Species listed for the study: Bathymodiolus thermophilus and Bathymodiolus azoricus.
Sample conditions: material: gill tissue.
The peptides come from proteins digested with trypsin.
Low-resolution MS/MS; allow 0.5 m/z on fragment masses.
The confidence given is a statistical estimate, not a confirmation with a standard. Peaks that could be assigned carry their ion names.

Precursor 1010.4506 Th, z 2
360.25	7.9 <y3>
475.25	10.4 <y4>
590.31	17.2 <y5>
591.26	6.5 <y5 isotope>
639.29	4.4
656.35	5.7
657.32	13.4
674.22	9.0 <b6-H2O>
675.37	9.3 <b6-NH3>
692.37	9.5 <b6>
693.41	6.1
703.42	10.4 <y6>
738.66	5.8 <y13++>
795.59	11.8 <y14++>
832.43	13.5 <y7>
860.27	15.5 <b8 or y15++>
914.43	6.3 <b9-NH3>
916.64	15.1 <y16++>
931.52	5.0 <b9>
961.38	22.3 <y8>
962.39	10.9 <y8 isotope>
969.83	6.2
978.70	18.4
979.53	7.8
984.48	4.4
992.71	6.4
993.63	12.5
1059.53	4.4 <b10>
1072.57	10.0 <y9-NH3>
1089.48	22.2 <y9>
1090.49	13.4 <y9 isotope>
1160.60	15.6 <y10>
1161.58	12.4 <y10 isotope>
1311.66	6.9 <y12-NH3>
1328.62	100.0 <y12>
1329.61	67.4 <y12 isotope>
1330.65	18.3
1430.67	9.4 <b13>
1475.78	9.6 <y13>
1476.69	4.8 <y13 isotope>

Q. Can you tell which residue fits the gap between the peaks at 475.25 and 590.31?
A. Peak-to-peak difference 115.06; matches aspartate (D), residue mass 115.03.

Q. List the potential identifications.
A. {"STIENM[Oxidation]PAAQEEIDDANR": "very strong"}

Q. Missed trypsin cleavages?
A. No site was missed.

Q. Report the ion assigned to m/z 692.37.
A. Ion b6 is the peak at m/z 692.37: the first 6 residues (STIENM), charge 1+.

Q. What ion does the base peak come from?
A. You are looking at y12 at m/z 1328.62, which corresponds to the last 12 residues (PAAQEEIDDANR), charge 1+.

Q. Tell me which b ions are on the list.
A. b6, b9, b10 and b13.